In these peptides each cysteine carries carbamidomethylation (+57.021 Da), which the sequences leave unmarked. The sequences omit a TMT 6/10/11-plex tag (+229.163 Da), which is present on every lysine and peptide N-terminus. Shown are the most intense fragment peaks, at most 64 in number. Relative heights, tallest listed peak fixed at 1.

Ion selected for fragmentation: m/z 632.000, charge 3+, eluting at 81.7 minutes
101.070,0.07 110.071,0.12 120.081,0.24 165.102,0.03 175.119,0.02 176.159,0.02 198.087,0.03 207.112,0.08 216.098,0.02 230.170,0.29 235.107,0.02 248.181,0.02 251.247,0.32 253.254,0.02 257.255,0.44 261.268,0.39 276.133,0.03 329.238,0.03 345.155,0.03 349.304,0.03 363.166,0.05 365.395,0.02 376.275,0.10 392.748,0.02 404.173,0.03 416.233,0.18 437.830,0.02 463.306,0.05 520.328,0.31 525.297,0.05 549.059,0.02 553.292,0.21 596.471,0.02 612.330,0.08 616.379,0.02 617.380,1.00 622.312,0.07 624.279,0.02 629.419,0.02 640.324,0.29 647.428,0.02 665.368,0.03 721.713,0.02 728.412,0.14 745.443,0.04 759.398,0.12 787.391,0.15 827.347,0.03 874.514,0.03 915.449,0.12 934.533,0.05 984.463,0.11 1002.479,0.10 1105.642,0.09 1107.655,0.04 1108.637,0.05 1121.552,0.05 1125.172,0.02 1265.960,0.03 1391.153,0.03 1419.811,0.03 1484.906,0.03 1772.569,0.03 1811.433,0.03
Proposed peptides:
* GEHSFQSFQPGSK (firm, 99%)
Modifications: only the fixed ones | Theoretical neutral mass: 1892.9787 Da | Cleavages seen: 11 of 12 | Species: Mytilus galloprovincialis | Stretches of unproven order: G1-E2
Peak annotations:
- y1, 376.28
- y2, 463.31
- y3, 520.33
- y4, 617.38
- y5, 745.44
- b2, 416.23
- b3, 553.29
- b4, 640.32
- b5, 787.39
- b6, 915.45
- b7, 1002.48
- y5-NH3, 728.41
- b4-H2O, 622.31
- b7-H2O, 984.46
- a3, 525.30
- a4, 612.33
- a5, 759.40
- internal-QS-H2O, 198.09
- internal-SF-CO, 207.11
- internal-QS, 216.10
- internal-SF, 235.11
- internal-FQ, 276.13
- internal-SFQ-H2O, 345.16
- internal-SFQ, 363.17
- Imm-Q, 101.07
- Imm-H, 110.07
- Imm-F, 120.08
- intact tag, 230.17

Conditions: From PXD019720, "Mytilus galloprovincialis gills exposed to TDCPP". Taxon: Mytilus galloprovincialis. Experimental condition: run type: fraction series; material: gills; mixed conditions: control, solvent control (acetone) and TDCPP 10 µg/L at 7 and 28 days; extract: high pH reversed-phase peptide fraction; fraction: fraction 7. The sample was digested using trypsin. Instrument for these spectra: LTQ Orbitrap Elite.